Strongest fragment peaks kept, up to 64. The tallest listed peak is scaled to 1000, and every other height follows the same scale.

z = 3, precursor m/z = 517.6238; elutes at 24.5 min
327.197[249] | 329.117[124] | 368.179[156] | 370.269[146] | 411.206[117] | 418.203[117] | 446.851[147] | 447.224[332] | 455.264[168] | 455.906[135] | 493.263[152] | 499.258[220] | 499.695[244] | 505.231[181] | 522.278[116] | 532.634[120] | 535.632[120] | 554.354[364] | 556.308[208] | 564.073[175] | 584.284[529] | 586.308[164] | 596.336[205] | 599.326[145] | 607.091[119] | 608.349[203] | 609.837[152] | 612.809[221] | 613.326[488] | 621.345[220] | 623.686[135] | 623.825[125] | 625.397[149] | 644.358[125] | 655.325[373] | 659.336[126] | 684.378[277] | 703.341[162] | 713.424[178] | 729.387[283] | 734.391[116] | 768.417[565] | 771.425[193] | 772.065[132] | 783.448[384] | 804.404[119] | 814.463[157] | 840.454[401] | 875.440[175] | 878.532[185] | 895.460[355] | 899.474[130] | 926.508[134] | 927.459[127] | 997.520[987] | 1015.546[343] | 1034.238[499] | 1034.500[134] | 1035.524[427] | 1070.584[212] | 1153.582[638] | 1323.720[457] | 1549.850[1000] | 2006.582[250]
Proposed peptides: {"KVVAGVASALAHKYH": "near certain"}
Modified residues: none
Monoisotopic mass: 1549.8729 Da
Mass error: -15.0 ppm
Explained intensity: 37%
Bonds covered: 9 of 14
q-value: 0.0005
Stretches of unproven order: K1-V2, G5-V6, S8-A9, K13-H15
Peak labels:
327.197[249] (internal-VVAG) | 329.117[124] (n/a) | 368.179[156] (n/a) | 370.269[146] (n/a) | 411.206[117] (n/a) | 418.203[117] (n/a) | 446.851[147] (n/a) | 447.224[332] (y3) | 455.264[168] (n/a) | 455.906[135] (n/a) | 493.263[152] (n/a) | 499.258[220] (y9++) | 499.695[244] (n/a) | 505.231[181] (n/a) | 522.278[116] (n/a) | 532.634[120] (n/a) | 535.632[120] (n/a) | 554.354[364] (b6) | 556.308[208] (n/a) | 564.073[175] (n/a) | 584.284[529] (y4) | 586.308[164] (n/a) | 596.336[205] (n/a) | 599.326[145] (n/a) | 607.091[119] (n/a) | 608.349[203] (b13-NH3++) | 609.837[152] (n/a) | 612.809[221] (y12++) | 613.326[488] (n/a) | 621.345[220] (n/a) | 623.686[135] (n/a) | 623.825[125] (n/a) | 625.397[149] (b7) | 644.358[125] (n/a) | 655.325[373] (y5) | 659.336[126] (n/a) | 684.378[277] (n/a) | 703.341[162] (n/a) | 713.424[178] (n/a) | 729.387[283] (n/a) | 734.391[116] (n/a) | 768.417[565] (y6) | 771.425[193] (n/a) | 772.065[132] (n/a) | 783.448[384] (b9) | 804.404[119] (n/a) | 814.463[157] (n/a) | 840.454[401] (n/a) | 875.440[175] (n/a) | 878.532[185] (b10-H2O) | 895.460[355] (n/a) | 899.474[130] (n/a) | 926.508[134] (y8) | 927.459[127] (n/a) | 997.520[987] (y9) | 1015.546[343] (n/a) | 1034.238[499] (n/a) | 1034.500[134] (n/a) | 1035.524[427] (n/a) | 1070.584[212] (n/a) | 1153.582[638] (y11) | 1323.720[457] (y13) | 1549.850[1000] (n/a) | 2006.582[250] (n/a)

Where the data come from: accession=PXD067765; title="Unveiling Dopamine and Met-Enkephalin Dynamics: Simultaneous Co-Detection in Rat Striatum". Sampled organism(s): Rattus norvegicus. The sample: material: striatal slice releasate; extract: C18 microbead capture. These peptides were analyzed without prior protease digestion. Mass spectrometer used: timsTOF Pro 2.